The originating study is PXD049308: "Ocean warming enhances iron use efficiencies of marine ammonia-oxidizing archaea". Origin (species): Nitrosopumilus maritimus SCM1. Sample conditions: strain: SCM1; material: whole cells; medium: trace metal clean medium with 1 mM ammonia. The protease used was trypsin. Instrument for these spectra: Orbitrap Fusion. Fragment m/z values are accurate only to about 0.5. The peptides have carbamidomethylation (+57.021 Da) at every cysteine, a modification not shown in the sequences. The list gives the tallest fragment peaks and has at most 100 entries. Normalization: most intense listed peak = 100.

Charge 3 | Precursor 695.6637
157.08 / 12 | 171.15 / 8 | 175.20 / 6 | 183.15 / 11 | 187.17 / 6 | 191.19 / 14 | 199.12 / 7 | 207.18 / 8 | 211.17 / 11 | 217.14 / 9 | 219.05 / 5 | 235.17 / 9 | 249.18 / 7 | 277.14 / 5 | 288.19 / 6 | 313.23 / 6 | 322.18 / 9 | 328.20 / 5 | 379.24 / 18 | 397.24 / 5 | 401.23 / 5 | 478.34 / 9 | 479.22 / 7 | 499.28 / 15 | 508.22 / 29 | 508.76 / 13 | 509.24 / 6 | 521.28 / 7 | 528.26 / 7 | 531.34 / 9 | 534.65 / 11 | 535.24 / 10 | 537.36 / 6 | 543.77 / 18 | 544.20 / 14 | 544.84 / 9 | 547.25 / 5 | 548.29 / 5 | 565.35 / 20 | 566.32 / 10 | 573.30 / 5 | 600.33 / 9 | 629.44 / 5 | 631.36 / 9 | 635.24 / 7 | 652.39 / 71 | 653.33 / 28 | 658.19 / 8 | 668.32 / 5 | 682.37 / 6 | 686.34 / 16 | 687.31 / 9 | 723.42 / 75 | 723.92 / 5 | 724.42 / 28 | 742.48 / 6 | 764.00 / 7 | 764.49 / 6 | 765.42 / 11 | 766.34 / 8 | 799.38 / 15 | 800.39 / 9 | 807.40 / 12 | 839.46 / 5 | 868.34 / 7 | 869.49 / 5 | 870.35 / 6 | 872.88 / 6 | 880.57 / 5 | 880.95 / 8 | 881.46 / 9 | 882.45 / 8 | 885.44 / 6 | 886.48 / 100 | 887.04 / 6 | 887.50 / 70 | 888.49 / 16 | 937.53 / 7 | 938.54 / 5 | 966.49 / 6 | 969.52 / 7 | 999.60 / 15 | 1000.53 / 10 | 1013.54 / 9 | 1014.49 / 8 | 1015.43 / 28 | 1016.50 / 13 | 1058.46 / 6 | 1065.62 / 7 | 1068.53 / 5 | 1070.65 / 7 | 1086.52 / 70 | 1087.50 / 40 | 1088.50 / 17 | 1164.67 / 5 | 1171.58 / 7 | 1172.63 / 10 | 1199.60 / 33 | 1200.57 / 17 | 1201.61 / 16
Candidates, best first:
  SGDHGTMLTDAIYASSVGFR | high
Monoisotopic mass: 2083.9633 Da
Mass error: +2.9 ppm
Share of listed intensity explained: 54%
Bonds covered: 13 of 19
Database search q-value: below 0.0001
Protein's organism: Nitrosopumilus maritimus
Neutral mass: 2083.969 Da
Residues the ladder does not order: S1-H4, G5-M7, T9-D10
Fragment matches:
ion	m/z
y8	886.48
y7	723.42
y6	652.39
b11	1086.52
b11 M+1	1087.50
b12	1199.60
b10^2+	508.22
y6 M+1	653.33
b10	1015.43
y5	565.35
b11^2+	543.77
y3	379.24
b12 M+1	1200.57
b7	686.34
y9	999.60
b10-H2O^2+	499.28
b8	799.38
b10 M+1	1016.50
y15-H2O^2+	807.40
y1-H2O	157.08
y9 M+1	1000.53
b12^2+	600.33
y4	478.34
y2	322.18
b8 M+1	800.39
b4^2+	199.12
y10	1070.65
y1	175.20
b7-H2O	668.32
b11-H2O	1068.53
y5-NH3	548.29
b4	397.24